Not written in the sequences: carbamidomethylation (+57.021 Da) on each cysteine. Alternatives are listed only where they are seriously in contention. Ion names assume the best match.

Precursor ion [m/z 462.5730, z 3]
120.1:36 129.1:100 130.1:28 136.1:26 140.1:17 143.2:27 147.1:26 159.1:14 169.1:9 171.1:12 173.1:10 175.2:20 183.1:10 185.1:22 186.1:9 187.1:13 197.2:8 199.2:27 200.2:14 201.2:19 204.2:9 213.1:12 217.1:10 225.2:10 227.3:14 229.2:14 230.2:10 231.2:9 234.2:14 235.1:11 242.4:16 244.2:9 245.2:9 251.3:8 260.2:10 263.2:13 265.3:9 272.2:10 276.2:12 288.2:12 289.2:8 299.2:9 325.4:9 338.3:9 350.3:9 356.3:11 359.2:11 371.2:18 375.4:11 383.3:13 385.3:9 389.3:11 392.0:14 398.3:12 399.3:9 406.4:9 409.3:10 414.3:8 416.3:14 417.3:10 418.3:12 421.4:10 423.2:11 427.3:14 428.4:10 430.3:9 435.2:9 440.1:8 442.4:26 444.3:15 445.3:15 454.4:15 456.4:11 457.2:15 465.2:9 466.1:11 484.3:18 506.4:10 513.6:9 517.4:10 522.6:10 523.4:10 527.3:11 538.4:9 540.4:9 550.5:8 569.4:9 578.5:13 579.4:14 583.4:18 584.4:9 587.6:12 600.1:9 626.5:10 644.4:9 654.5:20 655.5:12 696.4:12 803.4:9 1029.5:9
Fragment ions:
y(1) +K: 147.1
y(2) +S: 234.2
y(3) +H: 371.2
y(4) +L: 484.3
y(5) +V: 583.4
y(6) +A: 654.5
y(10)^2: 587.6
b(2) +[-17.0265]-QT: 213.1
b(7): 803.4
y(1)-H2O: 129.1
b(4)-NH3: 440.1
a(2): 185.1
y(7)^2 or y(10)^3: 392.0
imm F: 120.1
y(5) M+1: 584.4
Shortlist:
* [-17.0265]-QTEDFKAVLHSK (0.99)
Modified residues: cyclisation to pyroglutamate on the N-terminus | Formula: C62H96N16O20 | Theoretical neutral mass: 1384.6987 Da | Matched intensity: 25% | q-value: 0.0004 | Neutral mass: 1384.697 Da | Residues whose order the peaks leave open: Q1-T2, E3-K6

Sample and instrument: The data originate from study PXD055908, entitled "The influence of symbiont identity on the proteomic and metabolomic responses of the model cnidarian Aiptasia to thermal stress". Organism of origin: Exaiptasia diaphana. Sample conditions: material: host tissue fraction (symbionts removed). Protein digestion was performed with trypsin. Instrument used: Orbitrap Fusion Lumos. Fragmentation used: HCD. MS2 resolution: low (0.5 m/z tolerance).